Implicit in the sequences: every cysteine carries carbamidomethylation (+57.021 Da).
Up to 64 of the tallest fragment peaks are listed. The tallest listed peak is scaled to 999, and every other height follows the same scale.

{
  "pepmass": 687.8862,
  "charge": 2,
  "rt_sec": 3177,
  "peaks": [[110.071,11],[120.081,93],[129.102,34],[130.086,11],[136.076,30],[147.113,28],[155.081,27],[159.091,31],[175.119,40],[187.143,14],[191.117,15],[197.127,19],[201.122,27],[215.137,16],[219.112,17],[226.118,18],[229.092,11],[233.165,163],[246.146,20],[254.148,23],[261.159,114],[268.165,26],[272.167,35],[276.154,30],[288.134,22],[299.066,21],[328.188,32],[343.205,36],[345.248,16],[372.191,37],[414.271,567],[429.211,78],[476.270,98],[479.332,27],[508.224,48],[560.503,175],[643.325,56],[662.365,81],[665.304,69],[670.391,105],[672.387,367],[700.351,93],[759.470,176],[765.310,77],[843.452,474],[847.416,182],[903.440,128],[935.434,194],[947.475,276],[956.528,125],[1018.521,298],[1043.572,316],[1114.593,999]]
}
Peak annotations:
147.11  y_1
276.15  y_2
476.27  y_4
672.39  y_6
843.45  y_8
956.53  y_9
1043.57  y_10
1114.59  y_11
261.16  b_2
129.10  y_1-H2O
130.09  y_1-NH3
328.19  y_6-NH3++
233.17  a_2
191.12  int. FA-CO
197.13  int. PV
201.12  int. SL
219.11  int. FA
120.08  F immonium
Sequence: LFASLGNPVSLEK 99%
PTMs: none
Formula: C63H103N15O19
Calculated monoisotopic mass: 1373.7555 Da
Error: +1.7 ppm
Intensity explained: 49%
Bond coverage: 8 of 12
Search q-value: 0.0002
Observed mass: 1373.758 Da
Residues the ladder does not order: L1-F2, G6-N7, P8-V9, S10-L11

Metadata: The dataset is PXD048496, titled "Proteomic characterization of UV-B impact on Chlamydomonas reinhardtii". Sample: Chlamydomonas reinhardtii. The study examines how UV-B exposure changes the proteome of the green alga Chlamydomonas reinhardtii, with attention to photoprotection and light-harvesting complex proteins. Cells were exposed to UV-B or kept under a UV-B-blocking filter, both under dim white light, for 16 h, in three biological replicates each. Recorded for this sample: material: cells, membrane-enriched pellet; treatment: UV-B; time: 16 h; medium: High Salt Medium. Digestion was done with trypsin. The mass spectrometer was Q Exactive HF.